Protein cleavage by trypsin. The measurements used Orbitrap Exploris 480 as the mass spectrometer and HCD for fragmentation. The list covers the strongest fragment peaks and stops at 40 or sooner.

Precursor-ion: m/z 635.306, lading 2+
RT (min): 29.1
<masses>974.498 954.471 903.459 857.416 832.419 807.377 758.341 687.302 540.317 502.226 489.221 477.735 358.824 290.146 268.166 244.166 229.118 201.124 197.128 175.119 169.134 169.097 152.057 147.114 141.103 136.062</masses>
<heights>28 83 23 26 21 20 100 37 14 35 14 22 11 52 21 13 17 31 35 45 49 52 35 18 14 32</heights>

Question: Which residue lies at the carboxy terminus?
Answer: Arginine, R.

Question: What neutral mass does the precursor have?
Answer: The expression (m/z − 1.00728) × 2 evaluates to 1268.597 Da.

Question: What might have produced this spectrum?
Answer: VSEPVAANPDDR (near certain)

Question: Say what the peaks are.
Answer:
  758.341 y7+
  954.471 y9+
  290.146 y2+
  169.097 b2-H2O+
  169.134 internal PV-CO
  175.119 y1+
  687.302 y6+
  197.128 internal PV
  502.226 y4+
  857.416 y8+
  477.735 y9++
  268.166 internal PVA

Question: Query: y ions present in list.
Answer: y1, y2, y4, y6, y7, y8 and y9.

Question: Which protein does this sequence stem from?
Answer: Phosphoserine phosphatase (serB2, Q1LJ90), residues 197 to 208.